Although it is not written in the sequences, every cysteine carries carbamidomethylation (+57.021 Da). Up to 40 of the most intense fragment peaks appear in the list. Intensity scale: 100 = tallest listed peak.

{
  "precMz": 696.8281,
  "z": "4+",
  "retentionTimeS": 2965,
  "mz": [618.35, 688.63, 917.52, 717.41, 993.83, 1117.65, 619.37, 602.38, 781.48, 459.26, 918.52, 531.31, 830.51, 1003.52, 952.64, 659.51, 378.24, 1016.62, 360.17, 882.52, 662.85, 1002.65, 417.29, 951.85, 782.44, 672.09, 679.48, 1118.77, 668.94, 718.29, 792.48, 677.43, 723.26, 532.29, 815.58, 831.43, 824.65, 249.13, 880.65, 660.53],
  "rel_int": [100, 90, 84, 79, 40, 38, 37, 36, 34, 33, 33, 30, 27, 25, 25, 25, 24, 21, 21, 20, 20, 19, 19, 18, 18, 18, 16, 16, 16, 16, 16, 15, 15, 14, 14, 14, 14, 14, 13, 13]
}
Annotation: 531.31 y4, 618.35 y5, 781.48 y6, 882.52 y7, 824.65 y14²⁺, 917.52 y15²⁺, 1003.52 y17²⁺, 951.85 b17²⁺, 1002.65 b18²⁺, 668.94 b18³⁺, 815.58 y14-H2O²⁺, 619.37 y5+i, 782.44 y6+i
Peptide call: KFLTSSDDGWTAHEPTETYSWTPK, 90%
Formula: C126H178N30O42
Precursor mass error: +4.2 ppm
Bonds covered: 7 of 23
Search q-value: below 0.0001
Order not shown by the fragments: K1-D7, D8-G9, T11-E17, W21-K24

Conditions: Sample from Cutibacterium granulosum DSM 20700. The digesting enzyme was trypsin. Tandem mass spectra were obtained on Orbitrap Fusion Lumos by means of CID fragmentation. Fragment m/z values are accurate only to about 0.5.